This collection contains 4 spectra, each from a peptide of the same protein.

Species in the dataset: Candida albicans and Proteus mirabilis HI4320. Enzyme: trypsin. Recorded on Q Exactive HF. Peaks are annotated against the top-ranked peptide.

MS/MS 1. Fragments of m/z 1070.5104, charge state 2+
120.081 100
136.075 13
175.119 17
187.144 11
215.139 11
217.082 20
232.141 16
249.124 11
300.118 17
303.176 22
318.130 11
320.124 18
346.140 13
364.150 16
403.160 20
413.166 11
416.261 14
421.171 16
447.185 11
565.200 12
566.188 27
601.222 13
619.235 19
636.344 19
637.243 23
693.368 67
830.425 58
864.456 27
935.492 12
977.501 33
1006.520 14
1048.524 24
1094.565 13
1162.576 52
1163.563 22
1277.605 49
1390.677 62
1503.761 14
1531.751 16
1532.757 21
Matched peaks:
| m/z | ion |
|---|---|
| 175.119 | y1 +R |
| 232.141 | y2 +G |
| 303.176 | y3 +A |
| 416.261 | y4 +I |
| 636.344 | y6 +GY |
| 693.368 | y7 +G |
| 830.425 | y8 +H |
| 977.501 | y9 +F |
| 1048.524 | y10 +A |
| 1162.576 | y11 +N |
| 1277.605 | y12 +D |
| 1390.677 | y13 +I |
| 1503.761 | y14 +I |
| 320.124 | b3 +GDF |
| 421.171 | b4 +T |
| 637.243 | b6 +DT |
| 403.160 | b4-H2O |
| 619.235 | b6-H2O |
| 187.144 | int. TI-CO |
| 215.139 | int. TI |
| 217.082 | int. TD |
| 249.124 | int. FT |
| 300.118 | int. TDT-H2O |
| 318.130 | int. TDT |
| 346.140 | int. DFT-H2O |
| 364.150 | int. DFT |
| 120.081 | imm F |
| 136.075 | imm Y |
Candidate peptides:
1) GDFTDTIIDNAFHGGYIAGR [firm]

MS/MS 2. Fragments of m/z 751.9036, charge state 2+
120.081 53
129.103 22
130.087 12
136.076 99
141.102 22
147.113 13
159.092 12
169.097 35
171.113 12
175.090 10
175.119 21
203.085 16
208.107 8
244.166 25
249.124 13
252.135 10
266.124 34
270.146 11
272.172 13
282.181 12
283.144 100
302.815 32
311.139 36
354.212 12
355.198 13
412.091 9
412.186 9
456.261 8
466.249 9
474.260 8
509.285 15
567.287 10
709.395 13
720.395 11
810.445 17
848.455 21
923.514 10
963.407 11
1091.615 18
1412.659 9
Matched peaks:
| m/z | ion |
|---|---|
| 147.113 | y1 +K |
| 244.166 | y2 +P |
| 509.285 | y4 +HQ |
| 709.395 | y6 +TV |
| 355.198 | y6^2+ |
| 810.445 | y7 +T |
| 923.514 | y8 +L |
| 1091.615 | y10 +PA |
| 311.139 | b2 +YF |
| 412.186 | b3 +T |
| 129.103 | y1-H2O |
| 130.087 | y1-NH3 |
| 354.212 | y3-H2O |
| 283.144 | a2 |
| 141.102 | int. PA-CO |
| 169.097 | int. PA |
| 249.124 | int. FT |
| 252.135 | int. TPA-H2O |
| 266.124 | int. HQ |
| 270.146 | int. TPA |
| 282.181 | int. PAL |
| 120.081 | imm F |
| 136.076 | imm Y |
Candidate peptides:
1) YFTPALTTVHQPK [firm]

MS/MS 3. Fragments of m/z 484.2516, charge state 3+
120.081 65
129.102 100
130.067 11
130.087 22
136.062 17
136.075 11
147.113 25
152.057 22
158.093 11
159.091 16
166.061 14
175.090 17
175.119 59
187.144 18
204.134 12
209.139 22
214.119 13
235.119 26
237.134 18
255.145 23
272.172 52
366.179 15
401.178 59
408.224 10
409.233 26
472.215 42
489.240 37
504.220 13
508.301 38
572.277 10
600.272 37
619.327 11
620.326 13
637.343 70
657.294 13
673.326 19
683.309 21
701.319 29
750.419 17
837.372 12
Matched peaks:
| m/z | ion |
|---|---|
| 175.119 | y1 +R |
| 272.172 | y2 +P |
| 409.233 | y3 +H |
| 508.301 | y4 +V |
| 637.343 | y5 +E |
| 750.419 | y6 +I |
| 401.178 | b3 +RED |
| 472.215 | b4 +A |
| 600.272 | b5 +Q |
| 701.319 | b6 +T |
| 158.093 | y1-NH3 |
| 255.145 | y2-NH3 |
| 619.327 | y5-H2O |
| 683.309 | b6-H2O |
| 572.277 | a5 |
| 673.326 | a6 |
| 209.139 | int. VH-CO |
| 235.119 | int. HP |
| 237.134 | int. VH |
| 366.179 | int. EVH |
Candidate peptides:
1) REDAQTIEVHPR [firm]

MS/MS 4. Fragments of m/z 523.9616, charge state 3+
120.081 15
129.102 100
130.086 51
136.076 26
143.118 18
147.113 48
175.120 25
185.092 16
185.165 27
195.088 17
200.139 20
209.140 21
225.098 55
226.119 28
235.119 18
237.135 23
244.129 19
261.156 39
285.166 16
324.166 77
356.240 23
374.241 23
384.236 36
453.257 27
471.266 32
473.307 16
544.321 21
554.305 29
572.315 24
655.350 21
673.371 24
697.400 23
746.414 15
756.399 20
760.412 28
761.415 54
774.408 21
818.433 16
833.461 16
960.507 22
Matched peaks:
| m/z | ion |
|---|---|
| 147.113 | y1 +K |
| 261.156 | y2 +N |
| 374.241 | y3 +I |
| 473.307 | y4 +V |
| 697.400 | y6 +SH |
| 285.166 | b3 +RAG |
| 384.236 | b4 +V |
| 471.266 | b5 +S |
| 572.315 | b6 +T |
| 774.408 | b8 +TT |
| 960.507 | b10 +VS |
| 129.102 | y1-H2O |
| 130.086 | y1-NH3 |
| 244.129 | y2-NH3 |
| 453.257 | b5-H2O |
| 554.305 | b6-H2O |
| 655.350 | b7-H2O |
| 756.399 | b8-H2O |
| 356.240 | a4 |
| 544.321 | a6 |
| 746.414 | a8 |
| 209.140 | int. HV-CO |
| 225.098 | int. SH |
| 237.135 | int. HV |
| 324.166 | int. VSH |
Candidate peptides:
1) RAGVSTTTVSHVINK [firm]

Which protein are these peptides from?
HTH-type transcriptional repressor PurR (purR, B4EWM9, Proteus mirabilis).

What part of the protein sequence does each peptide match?
RAGVSTTTVSHVINK (10-24), GDFTDTIIDNAFHGGYIAGR (152-171), YFTPALTTVHQPK (282-294), REDAQTIEVHPR (313-324).

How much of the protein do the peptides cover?
A total of 60 of 341 residues (18%).